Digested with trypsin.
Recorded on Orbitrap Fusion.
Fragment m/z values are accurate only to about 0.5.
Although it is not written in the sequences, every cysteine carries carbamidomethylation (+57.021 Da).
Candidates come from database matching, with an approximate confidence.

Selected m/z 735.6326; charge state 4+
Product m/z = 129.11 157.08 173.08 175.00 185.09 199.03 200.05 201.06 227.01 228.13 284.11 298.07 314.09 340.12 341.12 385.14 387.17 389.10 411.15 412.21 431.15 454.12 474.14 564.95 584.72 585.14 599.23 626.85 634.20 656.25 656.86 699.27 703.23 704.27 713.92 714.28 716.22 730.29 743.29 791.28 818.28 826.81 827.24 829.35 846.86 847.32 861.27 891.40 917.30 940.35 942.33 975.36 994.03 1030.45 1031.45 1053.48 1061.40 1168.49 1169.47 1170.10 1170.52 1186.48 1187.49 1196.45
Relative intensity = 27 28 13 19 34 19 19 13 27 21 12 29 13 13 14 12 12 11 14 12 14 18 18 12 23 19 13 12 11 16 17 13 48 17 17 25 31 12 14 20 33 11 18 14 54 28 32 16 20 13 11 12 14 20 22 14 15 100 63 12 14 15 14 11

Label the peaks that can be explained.
y10 1168.49
b7 861.27
y6 716.22
y10++ 584.72
y14++ 791.28
y1 175.00
y4 474.14
y16++ 891.40
y18+++ 656.25
b9 1061.40
y7 829.35
b7++ 431.15
y9-H2O 1053.48
y17++ 940.35
y12++ or y6-NH3 699.27
b5 599.23
y3 387.17
y15++ 826.81
y8 942.33

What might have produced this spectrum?
NLKENFDLSPEAIATKPEIINQSPDR
Chance of being right: 99%
Other contenders: n/a

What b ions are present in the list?
b5, b7 and b9.